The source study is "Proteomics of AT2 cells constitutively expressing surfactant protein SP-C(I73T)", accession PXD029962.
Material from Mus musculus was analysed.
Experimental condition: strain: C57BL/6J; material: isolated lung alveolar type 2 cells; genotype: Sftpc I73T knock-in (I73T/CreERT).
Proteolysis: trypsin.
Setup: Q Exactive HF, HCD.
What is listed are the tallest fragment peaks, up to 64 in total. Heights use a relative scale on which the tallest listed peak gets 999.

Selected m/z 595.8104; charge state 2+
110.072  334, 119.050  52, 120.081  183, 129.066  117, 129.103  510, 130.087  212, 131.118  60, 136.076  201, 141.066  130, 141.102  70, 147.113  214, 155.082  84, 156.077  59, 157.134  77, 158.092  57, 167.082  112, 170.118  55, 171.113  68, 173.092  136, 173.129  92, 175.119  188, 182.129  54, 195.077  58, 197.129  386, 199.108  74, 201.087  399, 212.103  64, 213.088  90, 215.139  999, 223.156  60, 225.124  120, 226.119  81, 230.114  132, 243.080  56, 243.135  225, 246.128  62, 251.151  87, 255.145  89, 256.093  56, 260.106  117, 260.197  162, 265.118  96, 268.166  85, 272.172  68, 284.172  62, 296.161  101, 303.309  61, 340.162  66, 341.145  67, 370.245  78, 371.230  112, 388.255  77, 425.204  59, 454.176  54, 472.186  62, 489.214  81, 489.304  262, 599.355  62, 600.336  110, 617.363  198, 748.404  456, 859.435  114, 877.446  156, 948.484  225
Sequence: ELAEMQTQLK [almost certain]
PTMs: none; Theoretical neutral mass: 1189.6013 Da; Share of listed intensity explained: 59%; Taxon: Mus musculus; Observed mass: 1189.606 Da
Fragment assignments:
129.10,y1-H2O
130.09,y1-NH3
147.11,y1
173.09,internal-AE-CO
201.09,internal-AE
212.10,internal-QT-H2O
215.14,a2
225.12,b2-H2O
230.11,internal-QT
243.14,b2
260.11,internal-MQ
260.20,y2
296.16,b3-H2O
370.25,y3-H2O
371.23,y3-NH3
388.26,y3
425.20,b4-H2O
489.21,internal-MQTQ
489.30,y4
599.36,y5-H2O
600.34,y5-NH3
617.36,y5
748.40,y6
859.44,y7-H2O
877.45,y7
948.48,y8